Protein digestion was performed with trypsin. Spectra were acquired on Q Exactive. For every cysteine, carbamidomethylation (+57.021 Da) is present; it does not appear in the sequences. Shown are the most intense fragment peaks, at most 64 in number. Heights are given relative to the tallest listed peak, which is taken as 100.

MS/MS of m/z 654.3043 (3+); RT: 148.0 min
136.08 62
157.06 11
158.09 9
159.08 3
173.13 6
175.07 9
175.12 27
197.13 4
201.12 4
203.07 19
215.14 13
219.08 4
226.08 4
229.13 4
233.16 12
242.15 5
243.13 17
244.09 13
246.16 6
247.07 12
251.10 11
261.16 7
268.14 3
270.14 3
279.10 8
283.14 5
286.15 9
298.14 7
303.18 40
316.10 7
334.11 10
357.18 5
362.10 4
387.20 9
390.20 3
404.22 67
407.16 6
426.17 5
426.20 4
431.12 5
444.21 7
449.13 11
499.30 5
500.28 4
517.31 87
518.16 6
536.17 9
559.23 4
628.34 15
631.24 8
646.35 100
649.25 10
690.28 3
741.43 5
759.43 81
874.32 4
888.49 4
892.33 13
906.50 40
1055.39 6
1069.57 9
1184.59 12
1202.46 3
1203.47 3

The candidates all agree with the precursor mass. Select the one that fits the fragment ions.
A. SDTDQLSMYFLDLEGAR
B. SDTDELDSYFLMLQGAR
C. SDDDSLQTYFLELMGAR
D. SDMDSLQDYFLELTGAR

Answer: D, SDMDSLQDYFLELTGAR.

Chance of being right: 99%
Ions assigned:
mz,ion
175.12,y1
246.16,y2
303.18,y3
404.22,y4
517.31,y5
646.35,y6
759.43,y7
906.50,y8
1069.57,y9
1184.59,y10
203.07,b2
334.11,b3
449.13,b4
536.17,b5
649.25,b6
892.33,b8
1055.39,b9
1202.46,b10
158.09,y1-NH3
229.13,y2-NH3
286.15,y3-NH3
387.20,y4-NH3
499.30,y5-H2O
500.28,y5-NH3
628.34,y6-H2O
741.43,y7-H2O
888.49,y8-H2O
316.10,b3-H2O
431.12,b4-H2O
518.16,b5-H2O
631.24,b6-H2O
874.32,b8-H2O
175.07,a2
159.08,int. TG
173.13,int. SL-CO
197.13,int. LT-H2O
201.12,int. SL
215.14,int. LT
219.08,int. DM-CO
233.16,int. FL-CO
242.15,int. LQ
243.13,int. LE
244.09,int. QD
247.07,int. DM
251.10,int. DY-CO
261.16,int. FL
279.10,int. DY
357.18,int. LQD
362.10,int. DMD
390.20,int. FLE
407.16,int. QDY
426.17,int. DYF
444.21,int. DSLQ
136.08,immonium Y
1203.47,b10 M+1